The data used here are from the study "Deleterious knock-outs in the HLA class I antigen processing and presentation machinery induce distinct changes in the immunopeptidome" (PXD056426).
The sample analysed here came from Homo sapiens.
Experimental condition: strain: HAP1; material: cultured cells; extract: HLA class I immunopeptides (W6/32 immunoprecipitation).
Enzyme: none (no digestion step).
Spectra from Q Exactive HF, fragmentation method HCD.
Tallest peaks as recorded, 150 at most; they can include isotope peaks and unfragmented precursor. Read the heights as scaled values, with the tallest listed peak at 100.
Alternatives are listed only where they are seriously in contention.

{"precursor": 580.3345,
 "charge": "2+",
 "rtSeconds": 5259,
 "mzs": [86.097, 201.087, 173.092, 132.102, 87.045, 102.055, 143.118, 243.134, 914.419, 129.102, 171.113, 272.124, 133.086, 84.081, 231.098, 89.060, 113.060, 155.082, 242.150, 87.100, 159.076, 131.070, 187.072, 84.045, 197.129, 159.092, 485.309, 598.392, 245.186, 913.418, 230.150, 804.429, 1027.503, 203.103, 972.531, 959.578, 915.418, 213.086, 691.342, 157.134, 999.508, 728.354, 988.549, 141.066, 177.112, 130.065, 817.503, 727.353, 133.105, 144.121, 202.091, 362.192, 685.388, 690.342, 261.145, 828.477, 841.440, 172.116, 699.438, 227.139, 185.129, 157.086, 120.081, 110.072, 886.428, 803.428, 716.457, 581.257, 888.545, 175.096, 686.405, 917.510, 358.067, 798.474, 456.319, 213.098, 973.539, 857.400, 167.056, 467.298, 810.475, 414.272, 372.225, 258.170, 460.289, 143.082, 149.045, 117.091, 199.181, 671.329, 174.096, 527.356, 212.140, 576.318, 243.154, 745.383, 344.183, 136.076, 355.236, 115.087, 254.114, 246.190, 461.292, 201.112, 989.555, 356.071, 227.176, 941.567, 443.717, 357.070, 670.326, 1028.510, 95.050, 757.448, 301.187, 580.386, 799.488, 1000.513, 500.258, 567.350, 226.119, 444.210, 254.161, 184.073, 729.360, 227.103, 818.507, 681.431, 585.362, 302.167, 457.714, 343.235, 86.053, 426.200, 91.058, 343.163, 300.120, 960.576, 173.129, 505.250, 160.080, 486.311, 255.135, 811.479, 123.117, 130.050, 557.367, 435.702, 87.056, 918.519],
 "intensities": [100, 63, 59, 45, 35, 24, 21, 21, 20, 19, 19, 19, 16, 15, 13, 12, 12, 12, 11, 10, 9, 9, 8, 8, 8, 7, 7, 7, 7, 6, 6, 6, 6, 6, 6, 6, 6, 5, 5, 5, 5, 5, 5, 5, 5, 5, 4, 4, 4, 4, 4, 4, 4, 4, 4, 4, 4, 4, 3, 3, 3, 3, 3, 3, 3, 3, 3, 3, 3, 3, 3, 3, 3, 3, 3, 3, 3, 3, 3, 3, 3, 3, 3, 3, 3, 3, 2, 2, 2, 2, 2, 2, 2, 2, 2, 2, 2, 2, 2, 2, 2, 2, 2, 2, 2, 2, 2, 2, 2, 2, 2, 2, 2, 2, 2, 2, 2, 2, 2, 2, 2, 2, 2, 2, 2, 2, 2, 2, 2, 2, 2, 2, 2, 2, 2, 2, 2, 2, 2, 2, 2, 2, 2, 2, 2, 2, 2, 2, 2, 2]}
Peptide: AEAATKILTEL (99%)
PTMs: none; Chemical formula: C51H90N12O18; Monoisotopic mass: 1158.6496 Da; Mass error: +4.2 ppm; Intensity explained: 49%; Bond coverage: 8 of 10; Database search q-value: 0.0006; Protein match: MAP7 domain-containing protein 3 (MAP7D3, Q8IWC1); Residues: 596-606; Species: Homo sapiens; Neutral mass: 1158.654 Da; Residues whose order the peaks leave open: A1-E2, K6-I7
Marked peaks:
y1	132.102
y2	261.145
y3	362.192
y6	716.457
y7	817.503
y8	888.545
y9	959.578
b2	201.087
b3	272.124
b4	343.163
b5	444.210
b7	685.388
b8	798.474
y2-H2O	243.134
y3-H2O	344.183
y7-H2O	799.488
y9-H2O	941.567
b3-H2O	254.114
b5-H2O	426.200
a2	173.092
int(AA-CO)	115.087
int(AA)	143.082
int(IL-CO)	199.181
int(TE-CO)	203.103
int(TK-H2O)	212.140
int(TE-H2O)	213.086
int(IL)	227.176
int(TK)	230.150
int(TE)	231.098
int(ATK)	301.187
int(TKI)	343.235
int(AATK)	372.225
int(ATKI)	414.272
int(TKIL)	456.319
immonium E-H2O	84.045
immonium K-NH3	84.081
immonium L/I	86.097
immonium E	102.055
immonium L/I isotope	87.100
y1 isotope	133.105
a2 isotope	174.096
b2 isotope	202.091
y7 isotope	818.507
y9 isotope	960.576